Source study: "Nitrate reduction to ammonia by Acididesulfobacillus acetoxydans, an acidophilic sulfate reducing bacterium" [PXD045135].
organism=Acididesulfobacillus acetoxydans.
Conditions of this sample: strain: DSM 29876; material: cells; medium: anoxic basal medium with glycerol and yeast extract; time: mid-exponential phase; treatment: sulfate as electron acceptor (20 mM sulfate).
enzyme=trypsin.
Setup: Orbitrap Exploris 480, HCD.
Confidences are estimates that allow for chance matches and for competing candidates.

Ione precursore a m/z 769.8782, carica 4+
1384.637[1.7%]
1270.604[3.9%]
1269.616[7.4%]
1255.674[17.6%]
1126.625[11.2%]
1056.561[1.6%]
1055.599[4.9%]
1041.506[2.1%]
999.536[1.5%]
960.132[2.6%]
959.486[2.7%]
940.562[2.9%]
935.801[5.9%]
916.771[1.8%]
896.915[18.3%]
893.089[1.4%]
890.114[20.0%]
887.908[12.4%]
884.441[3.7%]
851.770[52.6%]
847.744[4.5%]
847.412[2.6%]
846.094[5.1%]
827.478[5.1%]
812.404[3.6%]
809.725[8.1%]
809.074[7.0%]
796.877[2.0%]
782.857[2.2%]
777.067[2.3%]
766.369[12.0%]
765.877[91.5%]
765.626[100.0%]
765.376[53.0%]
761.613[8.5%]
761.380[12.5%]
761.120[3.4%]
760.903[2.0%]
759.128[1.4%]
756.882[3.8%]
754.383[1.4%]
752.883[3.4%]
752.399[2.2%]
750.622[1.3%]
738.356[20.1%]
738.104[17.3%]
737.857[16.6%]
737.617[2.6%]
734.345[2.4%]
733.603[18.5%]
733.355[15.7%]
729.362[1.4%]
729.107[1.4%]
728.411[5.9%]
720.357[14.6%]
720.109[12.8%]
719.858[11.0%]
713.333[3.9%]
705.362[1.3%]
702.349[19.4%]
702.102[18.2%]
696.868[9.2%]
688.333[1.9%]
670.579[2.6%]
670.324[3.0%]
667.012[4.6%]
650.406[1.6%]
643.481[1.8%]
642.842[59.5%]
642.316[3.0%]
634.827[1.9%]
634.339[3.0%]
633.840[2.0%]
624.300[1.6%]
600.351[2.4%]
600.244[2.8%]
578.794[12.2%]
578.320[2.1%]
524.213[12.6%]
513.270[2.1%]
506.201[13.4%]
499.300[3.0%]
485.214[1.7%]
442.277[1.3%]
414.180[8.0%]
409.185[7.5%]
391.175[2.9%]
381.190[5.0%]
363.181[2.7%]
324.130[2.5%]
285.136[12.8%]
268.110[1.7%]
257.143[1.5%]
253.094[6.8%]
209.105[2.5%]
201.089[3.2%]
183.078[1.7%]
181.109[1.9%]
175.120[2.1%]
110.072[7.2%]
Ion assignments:
650.41,y5
999.54,y8
578.32,y9 2+
642.84,y10 2+
667.01,y16 3+
851.77,y21 3+
890.11,y22 3+
935.80,y23 3+
702.10,y23 4+
959.49,y24 3+
719.86,y24 4+
737.62,y25 4+
201.09,b2
409.19,b4
524.21,b5
782.86,b14 2+
896.92,b16 2+
633.84,y10-H2O 2+
634.34,y10-NH3 2+
183.08,b2-H2O
391.18,b4-H2O
506.20,b5-H2O
887.91,b16-H2O 2+
381.19,a4
765.38,p-H2O 4+
765.63,p-NH3 4+
181.11,int. AH-CO
209.11,int. AH
253.09,int. HD
110.07,H immonium
702.35,y23 4+ iso1
720.11,y24 4+ iso1
720.36,y24 4+ iso2
765.88,p-NH3 4+ iso1
Plausible peptides: {"EAAHDPQTVENTRDIDERGYEAIYRK": 0.90}
Elemental formula: C130H202N40O47; Calculated monoisotopic mass: 3075.4646 Da; Precursor mass error: +6.2 ppm; Intensity explained: 63%; Bonds covered: 11 of 25; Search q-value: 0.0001; Species: Acididesulfobacillus acetoxydans; Measured neutral mass: 3075.484 Da
Probable second peptide in the scan: FHEADLVQTGPAVR (2+), giving y1 175.12, b2 285.14, b3 414.18, y5 499.30, b5 600.24, y6 600.35, b6 713.33, y7 728.41, b7 812.40, y8 827.48, y9 940.56, b9 1041.51, y10 1055.60, y11 1126.63, y12 1255.67